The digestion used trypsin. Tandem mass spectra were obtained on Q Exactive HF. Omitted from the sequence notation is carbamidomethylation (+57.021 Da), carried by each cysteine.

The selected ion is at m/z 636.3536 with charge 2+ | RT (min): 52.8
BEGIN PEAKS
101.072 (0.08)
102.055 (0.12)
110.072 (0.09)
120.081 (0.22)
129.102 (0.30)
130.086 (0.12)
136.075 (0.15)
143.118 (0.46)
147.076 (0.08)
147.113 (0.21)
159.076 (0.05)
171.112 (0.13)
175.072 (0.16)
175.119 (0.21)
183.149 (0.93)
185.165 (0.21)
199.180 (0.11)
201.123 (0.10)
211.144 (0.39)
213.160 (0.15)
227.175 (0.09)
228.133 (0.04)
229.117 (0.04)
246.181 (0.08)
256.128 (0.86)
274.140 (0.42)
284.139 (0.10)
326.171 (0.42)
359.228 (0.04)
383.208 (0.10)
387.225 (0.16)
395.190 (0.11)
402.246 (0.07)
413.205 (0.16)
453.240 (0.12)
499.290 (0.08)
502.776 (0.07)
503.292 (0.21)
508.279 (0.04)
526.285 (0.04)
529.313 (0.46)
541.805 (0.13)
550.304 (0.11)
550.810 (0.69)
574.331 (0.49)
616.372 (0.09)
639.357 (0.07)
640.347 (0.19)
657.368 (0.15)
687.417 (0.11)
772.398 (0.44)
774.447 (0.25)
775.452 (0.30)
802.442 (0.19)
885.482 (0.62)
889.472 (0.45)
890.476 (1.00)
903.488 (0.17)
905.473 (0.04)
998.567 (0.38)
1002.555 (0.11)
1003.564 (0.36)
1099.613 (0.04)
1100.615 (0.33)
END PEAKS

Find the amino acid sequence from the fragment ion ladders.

The precursor ion (m/z 636.3536, charge 2+) has a neutral mass of 1270.693 Da.

y series | from C-terminus | start H2O + H+ (19.018):
y1 147.113: +128.095 = K
y2 246.181: +99.068 = V
y4 529.313: +283.132 = possibly P + W
y5 657.368: +128.055 = Q
y6 772.398: +115.030 = D
y7 885.482: +113.084 = L/I
y8 998.567: +113.085 = L/I
Gap from the last y ion to MH+: 273.13 = possibly C(+57.02) + L/I

We read the b series from the N-terminus, starting from a proton (1.007):
b2 175.072: +174.065 = tentatively S + S
b3 274.140: +99.068 = V
b4 387.225: +113.085 = L/I

The steps fix [174.065 Da]VLLDQ[283.132 Da]VK, where a mass stands for residues that they leave open. Any L could be I.

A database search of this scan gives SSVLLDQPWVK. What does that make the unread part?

174.065 Da is SS, whose residues add up to 174.064.
283.132 Da is PW, whose residues add up to 283.132.
Its calculated mass is 1270.692 Da, and the precursor gives 1270.693.

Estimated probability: 0.99
Ions assigned:
* 101.072 = imm. Q
* 129.102 = y1-18
* 130.086 = y1-17
* 147.076 = a2
* 147.113 = y1
* 175.072 = b2
* 246.181 = y2
* 256.128 = b3-18
* 274.140 = b3
* 359.228 = a4
* 383.208 = int PWV
* 387.225 = b4
* 529.313 = y4
* 640.347 = y5-17
* 657.368 = y5
* 772.398 = y6
* 885.482 = y7
* 998.567 = y8
Apparently also in the isolation window: GIPLDSIATLNR, 2+, precursor 635.36. Ions: b2 171.112, y1 175.119, y3 402.246, y4 503.292, y5 574.331, y6 687.417, y7 774.447, y8 889.472, y9 1002.555, y10 1099.613